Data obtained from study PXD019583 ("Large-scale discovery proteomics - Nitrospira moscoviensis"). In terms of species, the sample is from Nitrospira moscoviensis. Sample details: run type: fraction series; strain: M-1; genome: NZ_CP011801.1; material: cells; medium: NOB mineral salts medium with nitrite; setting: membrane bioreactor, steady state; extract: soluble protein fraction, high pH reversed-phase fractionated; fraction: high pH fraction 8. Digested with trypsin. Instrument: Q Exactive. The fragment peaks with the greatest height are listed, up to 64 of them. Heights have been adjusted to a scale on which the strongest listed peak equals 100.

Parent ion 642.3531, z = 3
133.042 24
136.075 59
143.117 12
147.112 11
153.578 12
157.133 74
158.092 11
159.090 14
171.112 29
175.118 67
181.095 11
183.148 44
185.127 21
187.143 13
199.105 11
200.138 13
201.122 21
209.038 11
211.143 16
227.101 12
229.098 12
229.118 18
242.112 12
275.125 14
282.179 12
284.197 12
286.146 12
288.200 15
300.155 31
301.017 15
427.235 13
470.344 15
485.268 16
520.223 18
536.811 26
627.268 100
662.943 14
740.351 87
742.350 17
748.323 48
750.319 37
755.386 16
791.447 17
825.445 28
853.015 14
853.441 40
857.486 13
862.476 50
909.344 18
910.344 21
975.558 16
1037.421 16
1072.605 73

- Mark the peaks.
  y1 175.118
y2 288.200
y6 791.447
y7 862.476
y8 975.558
y9 1072.605
y9 2+ 536.811
b2 286.146
b5 627.268
b6 740.351
b7 853.441
y1-NH3 158.092
a7 825.445
PLA internal 282.179

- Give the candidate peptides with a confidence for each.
  ERPEDIIPLAEQFVLR
Est. probability: 0.99